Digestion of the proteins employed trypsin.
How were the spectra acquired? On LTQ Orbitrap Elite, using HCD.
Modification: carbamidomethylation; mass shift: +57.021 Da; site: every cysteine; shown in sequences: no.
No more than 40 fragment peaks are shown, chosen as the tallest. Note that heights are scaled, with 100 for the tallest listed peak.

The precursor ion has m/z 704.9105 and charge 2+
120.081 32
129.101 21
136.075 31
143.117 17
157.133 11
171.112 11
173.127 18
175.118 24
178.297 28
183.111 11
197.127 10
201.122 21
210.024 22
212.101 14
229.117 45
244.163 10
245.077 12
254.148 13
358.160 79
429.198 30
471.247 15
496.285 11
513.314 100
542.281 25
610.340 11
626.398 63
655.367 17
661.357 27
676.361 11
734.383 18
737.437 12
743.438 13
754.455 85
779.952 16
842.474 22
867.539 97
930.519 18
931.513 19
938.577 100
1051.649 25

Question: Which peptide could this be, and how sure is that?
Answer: LDELALQLPQLR (near certain)

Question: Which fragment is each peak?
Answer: y1+ at 175.118, a2+ at 201.122, b2+ at 229.117, DE internal at 245.077, b3+ at 358.160, DELA internal at 429.198, b4+ at 471.247, y4-NH3+ at 496.285, y4+ at 513.314, b5+ at 542.281, y5+ at 626.398, b6+ at 655.367, y6+ at 754.455, y7+ at 867.539, y8+ at 938.577

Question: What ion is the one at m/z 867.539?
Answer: Ion: y7+. m/z: 867.539. Corresponds to the last 7 residues (LQLPQLR), charge 1+.

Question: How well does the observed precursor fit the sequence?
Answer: With a calculated m/z of 704.9116, the error comes to -1.5 ppm.

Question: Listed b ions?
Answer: b2, b3, b4, b5 and b6.